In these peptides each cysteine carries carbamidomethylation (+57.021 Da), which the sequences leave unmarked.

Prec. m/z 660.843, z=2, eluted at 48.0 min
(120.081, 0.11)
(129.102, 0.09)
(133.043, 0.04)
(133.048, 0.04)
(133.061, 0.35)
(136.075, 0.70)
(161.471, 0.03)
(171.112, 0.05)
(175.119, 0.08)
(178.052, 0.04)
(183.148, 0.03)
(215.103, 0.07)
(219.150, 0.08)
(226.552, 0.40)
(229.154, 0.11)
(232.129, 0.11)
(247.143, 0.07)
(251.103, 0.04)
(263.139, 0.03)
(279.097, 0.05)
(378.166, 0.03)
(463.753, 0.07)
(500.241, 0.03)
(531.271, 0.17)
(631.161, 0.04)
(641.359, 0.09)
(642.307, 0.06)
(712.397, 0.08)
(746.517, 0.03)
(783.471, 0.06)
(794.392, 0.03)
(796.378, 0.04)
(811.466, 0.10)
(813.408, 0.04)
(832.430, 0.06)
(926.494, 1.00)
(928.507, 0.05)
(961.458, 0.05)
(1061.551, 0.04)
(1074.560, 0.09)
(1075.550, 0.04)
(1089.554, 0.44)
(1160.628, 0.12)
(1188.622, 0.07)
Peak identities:
133.061,y1 +N
232.129,y2 +V
641.359,b5
712.397,b6 +A
811.466,b7 +V
926.494,b8 +D
463.753,b8^2+
1089.554,b9 +Y
1188.622,b10 +V
215.103,y2-NH3
378.166,y3-NH3
783.471,a7
1160.628,a10
171.112,internal-AV
251.103,internal-DY-CO
263.139,internal-YV
279.097,internal-DY
136.075,imm(Y)
Possible sequences:
  LIREEAVDYVN (prob. 99%)
Modified residues: none
Chemical formula: C58H93N15O20
Calculated monoisotopic mass: 1319.6721 Da
Share of listed intensity explained: 65%
Protein: Dipeptide epimerase (CBS1_07575, A0ABX5QT33)
Precursor neutral mass: 1319.671 Da
Specificity: one end was not made by the enzyme

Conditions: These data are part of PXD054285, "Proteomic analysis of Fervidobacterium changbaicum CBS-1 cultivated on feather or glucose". The sample under study is from Fervidobacterium changbaicum. Experimental condition: strain: CBS-1; genome: CP026721. Peptides were produced with trypsin as the protease. The spectra were recorded on Orbitrap Exploris 480.